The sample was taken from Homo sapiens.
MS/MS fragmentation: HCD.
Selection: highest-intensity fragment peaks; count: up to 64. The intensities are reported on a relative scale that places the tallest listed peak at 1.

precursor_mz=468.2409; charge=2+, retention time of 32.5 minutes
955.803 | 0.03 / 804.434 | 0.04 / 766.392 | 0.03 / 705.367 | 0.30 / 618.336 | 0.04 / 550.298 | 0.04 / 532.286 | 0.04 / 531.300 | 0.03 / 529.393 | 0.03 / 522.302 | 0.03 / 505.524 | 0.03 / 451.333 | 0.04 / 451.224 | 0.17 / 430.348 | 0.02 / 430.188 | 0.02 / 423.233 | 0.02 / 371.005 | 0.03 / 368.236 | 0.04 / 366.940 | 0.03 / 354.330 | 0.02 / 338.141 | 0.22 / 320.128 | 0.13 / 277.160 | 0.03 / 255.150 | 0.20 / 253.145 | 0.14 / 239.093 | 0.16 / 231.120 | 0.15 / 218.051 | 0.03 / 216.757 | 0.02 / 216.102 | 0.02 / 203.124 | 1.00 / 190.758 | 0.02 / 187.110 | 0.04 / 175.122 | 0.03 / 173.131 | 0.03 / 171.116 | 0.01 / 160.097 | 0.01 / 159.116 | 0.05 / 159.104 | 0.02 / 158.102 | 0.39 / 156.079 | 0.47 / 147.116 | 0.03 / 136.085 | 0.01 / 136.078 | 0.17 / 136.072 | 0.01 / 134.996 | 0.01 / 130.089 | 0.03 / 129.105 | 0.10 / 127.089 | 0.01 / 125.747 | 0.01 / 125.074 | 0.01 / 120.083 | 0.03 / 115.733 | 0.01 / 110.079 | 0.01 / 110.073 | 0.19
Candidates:
- MVSSYLVH [firm]
Molecular formula: C42H66N10O12S | Monoisotopic mass: 934.4582 Da | Neutral mass: 934.467 Da
Ions assigned:
- 110.073: imm(H)
- 136.078: imm(Y)
- 156.079: y1
- 159.116: int(VS-CO)
- 187.110: int(VS)
- 203.124: a2
- 231.120: b2
- 255.150: y2
- 277.160: int(YL)
- 320.128: int(SSY-H2O)
- 338.141: int(SSY)
- 368.236: y3
- 451.224: int(SSYL)
- 531.300: y4
- 618.336: y5
- 705.367: y6
- 804.434: y7